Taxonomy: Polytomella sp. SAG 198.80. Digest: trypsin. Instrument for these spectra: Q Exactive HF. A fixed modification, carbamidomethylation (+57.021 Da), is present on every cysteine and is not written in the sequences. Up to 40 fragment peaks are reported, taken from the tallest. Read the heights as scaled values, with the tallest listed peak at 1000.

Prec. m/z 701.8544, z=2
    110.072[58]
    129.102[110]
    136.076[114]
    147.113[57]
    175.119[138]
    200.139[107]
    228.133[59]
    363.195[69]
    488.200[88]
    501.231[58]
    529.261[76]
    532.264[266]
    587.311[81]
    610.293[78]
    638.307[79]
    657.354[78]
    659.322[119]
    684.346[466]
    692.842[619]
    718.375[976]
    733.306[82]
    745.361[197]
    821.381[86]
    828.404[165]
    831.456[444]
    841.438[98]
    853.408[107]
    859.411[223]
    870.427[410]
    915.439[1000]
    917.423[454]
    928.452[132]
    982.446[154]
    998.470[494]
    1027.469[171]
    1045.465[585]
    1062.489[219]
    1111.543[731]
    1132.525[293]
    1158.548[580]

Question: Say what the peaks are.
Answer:
129.102	y1-H2O
147.113	y1
200.139	a2
228.133	b2
684.346	y6
692.842	precursor-H2O^2+
828.404	y8
915.439	y9
998.470	y10-CH4SO
1062.489	y10
1158.548	y11-NH3

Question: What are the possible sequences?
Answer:
1) QVLM[Oxidation]SSGSTTFTK [confident]

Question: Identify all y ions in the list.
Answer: y1, y6, y8, y9 and y10.

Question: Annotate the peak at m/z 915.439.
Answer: m/z 915.439 is labelled y9, which refers to the last 9 residues (SSGSTTFTK), charge 1+.